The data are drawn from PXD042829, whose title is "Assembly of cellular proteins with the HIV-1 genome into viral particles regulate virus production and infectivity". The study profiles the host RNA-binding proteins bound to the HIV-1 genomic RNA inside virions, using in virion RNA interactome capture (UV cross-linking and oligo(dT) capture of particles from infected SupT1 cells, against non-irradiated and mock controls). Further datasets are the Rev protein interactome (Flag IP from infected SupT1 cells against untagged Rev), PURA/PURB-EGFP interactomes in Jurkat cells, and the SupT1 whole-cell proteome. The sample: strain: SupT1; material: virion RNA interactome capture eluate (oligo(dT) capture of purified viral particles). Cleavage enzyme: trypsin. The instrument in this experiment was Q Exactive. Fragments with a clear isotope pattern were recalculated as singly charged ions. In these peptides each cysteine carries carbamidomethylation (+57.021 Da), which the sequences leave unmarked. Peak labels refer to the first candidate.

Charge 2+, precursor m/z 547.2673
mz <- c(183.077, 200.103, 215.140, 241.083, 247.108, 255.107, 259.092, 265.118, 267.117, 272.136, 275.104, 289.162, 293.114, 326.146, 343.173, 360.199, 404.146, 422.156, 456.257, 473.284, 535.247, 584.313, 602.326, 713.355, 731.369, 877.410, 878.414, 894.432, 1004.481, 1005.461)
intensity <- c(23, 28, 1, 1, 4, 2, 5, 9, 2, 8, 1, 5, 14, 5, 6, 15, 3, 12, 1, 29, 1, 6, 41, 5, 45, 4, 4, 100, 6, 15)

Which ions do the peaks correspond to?
289.16 is y2; 360.20 is y3; 473.28 is y4; 602.33 is y5; 731.37 is y6; 894.43 is y7; 200.10 is b2; 272.14 is y2-NH3; 343.17 is y3-NH3; 456.26 is y4-NH3; 584.31 is y5-H2O; 713.36 is y6-H2O; 877.41 is y7-NH3; 1004.48 is y8-H2O; 1005.46 is y8-NH3; 183.08 is b2-NH3; 241.08 is internal EE-H2O; 259.09 is internal EE; 265.12 is internal YE-CO; 275.10 is internal YE-H2O; 293.11 is internal YE; 404.15 is internal YEE-H2O; 422.16 is internal YEE; 878.41 is y7-NH3 isotope

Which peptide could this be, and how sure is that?
AQYEEIANR
Certainty: confident

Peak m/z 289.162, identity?
For m/z 289.162, the assignment is y2: the last 2 residues (NR), charge 1+.

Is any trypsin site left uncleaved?
No, none.